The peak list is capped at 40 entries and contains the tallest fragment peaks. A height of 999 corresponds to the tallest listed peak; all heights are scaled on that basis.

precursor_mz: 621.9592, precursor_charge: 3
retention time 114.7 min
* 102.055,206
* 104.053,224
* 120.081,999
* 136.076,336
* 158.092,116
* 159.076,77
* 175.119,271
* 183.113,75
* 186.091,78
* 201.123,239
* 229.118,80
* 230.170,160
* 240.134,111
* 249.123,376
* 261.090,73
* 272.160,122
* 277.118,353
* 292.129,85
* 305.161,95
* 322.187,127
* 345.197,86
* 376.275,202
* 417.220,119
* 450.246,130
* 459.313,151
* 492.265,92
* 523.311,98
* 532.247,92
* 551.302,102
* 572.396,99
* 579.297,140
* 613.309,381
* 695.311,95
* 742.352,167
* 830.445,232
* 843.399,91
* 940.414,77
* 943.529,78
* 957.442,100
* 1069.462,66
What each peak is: 175.12: y1+ +R, 322.19: y2+ +F, 450.25: y3+ +Q, 613.31: y4+ +Y, 742.35: y5+ +E, 843.40: y6+ +T, 957.44: y7+ +N, 277.12: b2+ +FE, 158.09: y1-NH3+, 305.16: y2-NH3+, 940.41: y7-NH3+, 1069.46: y8-NH3+, 249.12: a2+, 159.08: int. TG, 183.11: int. VT-H2O, 201.12: int. VT, 229.12: int. EV, 261.09: int. ME, 272.16: int. TGL, 292.13: int. YQ, 102.06: imm E, 104.05: imm M, 120.08: imm F, 136.08: imm Y
Rank 1: FEVTGLMENTEYQFR (secure)
PTMs: none; Matched intensity: 72%; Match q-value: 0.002; Protein: Titin (Ttn, A2ASS6); Species: Mus musculus; Observed mass: 1862.856 Da; Residues whose order the peaks leave open: F1-E2, V3-E8

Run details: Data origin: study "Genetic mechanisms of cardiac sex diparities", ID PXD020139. Sampled organism(s): Mus musculus. Conditions of this sample: material: heart; mixed conditions: sexes and strains or genotypes in one TMT set; fraction: 3. The proteins were cleaved with trypsin. Acquisition: HCD on Q Exactive HF.